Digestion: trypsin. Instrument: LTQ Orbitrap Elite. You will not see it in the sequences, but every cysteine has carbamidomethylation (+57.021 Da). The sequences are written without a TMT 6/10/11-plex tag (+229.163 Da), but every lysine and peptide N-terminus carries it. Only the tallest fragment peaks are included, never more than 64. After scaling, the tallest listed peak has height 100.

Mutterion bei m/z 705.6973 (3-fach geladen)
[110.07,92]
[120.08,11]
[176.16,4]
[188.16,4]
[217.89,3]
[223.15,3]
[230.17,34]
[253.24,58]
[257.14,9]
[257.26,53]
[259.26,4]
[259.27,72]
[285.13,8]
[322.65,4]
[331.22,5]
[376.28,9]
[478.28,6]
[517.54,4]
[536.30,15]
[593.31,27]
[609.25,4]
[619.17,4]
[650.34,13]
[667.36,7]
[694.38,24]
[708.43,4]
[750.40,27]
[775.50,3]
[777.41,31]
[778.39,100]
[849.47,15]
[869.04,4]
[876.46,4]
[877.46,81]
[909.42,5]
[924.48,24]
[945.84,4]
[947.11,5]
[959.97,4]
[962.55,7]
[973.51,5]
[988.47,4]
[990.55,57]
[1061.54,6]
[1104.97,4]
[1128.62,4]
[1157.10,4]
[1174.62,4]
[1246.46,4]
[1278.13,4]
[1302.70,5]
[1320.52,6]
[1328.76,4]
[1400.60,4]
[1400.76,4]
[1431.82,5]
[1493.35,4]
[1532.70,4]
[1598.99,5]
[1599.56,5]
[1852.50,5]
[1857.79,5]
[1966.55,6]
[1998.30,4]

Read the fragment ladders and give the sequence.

Precursor neutral mass is 2114.070 Da (m/z 705.6973, charge state 3+).

In the y series, reading runs from the C-terminus and begins at water plus a proton (19.018):
y1 376.28: +357.26 = K(+229.16)
y2 536.30: +160.02 = C(+57.02)
y4 694.38: +158.08 = maybe A + S, or G + T; order not shown
y6 988.47: +294.09 = maybe F + M(+15.99), or M + Y, or M(+15.99) + M(+15.99); order not shown
The whole peptide (MH+) lies 1126.61 above the last y ion, matching a gap (residues unknown)

With a proton (1.007) as the starting point, the b ladder from the N-terminus reads:
b1 331.22: +330.21 = T with the terminal +229.16
b2 478.28: +147.06 = F
b3 593.31: +115.03 = D
b4 650.34: +57.03 = G
b5 778.39: +128.05 = Q
b6 877.46: +99.07 = V
b7 990.55: +113.09 = L/I

Joining the ladders at b 990.55 and y 988.47: 137.06 = H

Combined: TFDGQVLH[gap 294.09][gap 158.08]CK. These steps give only the mass of each gap. Any L could be I.

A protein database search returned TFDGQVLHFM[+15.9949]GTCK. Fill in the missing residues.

294.09 = FM[+15.9949] (calculated 294.104)
158.08 = GT (calculated 158.069)
The peptide's calculated mass is 2114.069 Da.

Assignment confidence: high, 99%
Fragment matches: {"110.07": "Imm-H", "120.08": "Imm-F", "230.17": "cleaved tag", "257.14": "HF-CO internal", "285.13": "HF internal", "331.22": "b1", "376.28": "y1", "478.28": "b2", "536.30": "y2", "593.31": "b3", "650.34": "b4", "694.38": "y4", "750.40": "a5", "777.41": "y5-CH4SO", "778.39": "b5", "849.47": "a6", "877.46": "b6", "924.48": "y6-CH4SO", "962.55": "a7", "973.51": "b7-NH3", "988.47": "y6", "990.55": "b7", "1061.54": "y7-CH4SO", "1174.62": "y8-CH4SO"}